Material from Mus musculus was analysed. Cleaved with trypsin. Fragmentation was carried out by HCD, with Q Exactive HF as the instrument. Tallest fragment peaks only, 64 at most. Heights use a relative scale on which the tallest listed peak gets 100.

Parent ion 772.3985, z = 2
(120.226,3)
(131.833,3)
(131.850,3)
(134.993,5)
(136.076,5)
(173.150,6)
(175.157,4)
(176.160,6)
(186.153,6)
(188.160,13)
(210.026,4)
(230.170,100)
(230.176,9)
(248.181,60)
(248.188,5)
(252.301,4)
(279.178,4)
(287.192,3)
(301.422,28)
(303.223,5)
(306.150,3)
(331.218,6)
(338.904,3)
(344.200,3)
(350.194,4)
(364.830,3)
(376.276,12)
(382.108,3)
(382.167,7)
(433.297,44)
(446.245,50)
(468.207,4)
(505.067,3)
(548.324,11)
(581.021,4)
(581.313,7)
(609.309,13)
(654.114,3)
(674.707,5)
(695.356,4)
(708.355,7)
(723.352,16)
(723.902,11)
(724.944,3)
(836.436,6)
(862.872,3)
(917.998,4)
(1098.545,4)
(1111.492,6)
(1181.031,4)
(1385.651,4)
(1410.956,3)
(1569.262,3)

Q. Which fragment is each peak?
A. y1 376.276; y2 433.297; y3 548.324; y4 708.355; y7 1098.545; b1 331.218; b2 446.245; b3 609.309; b4 723.352; b5 836.436; b7 1111.492; a1 303.223; a3 581.313; a4 695.356; imm. Y 136.076; intact tag 230.170

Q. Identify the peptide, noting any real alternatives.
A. (+229.16)-TDYNLC(+57.02)N(+0.98)GK(+229.16), almost certain

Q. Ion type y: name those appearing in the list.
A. y1, y2, y3, y4 and y7.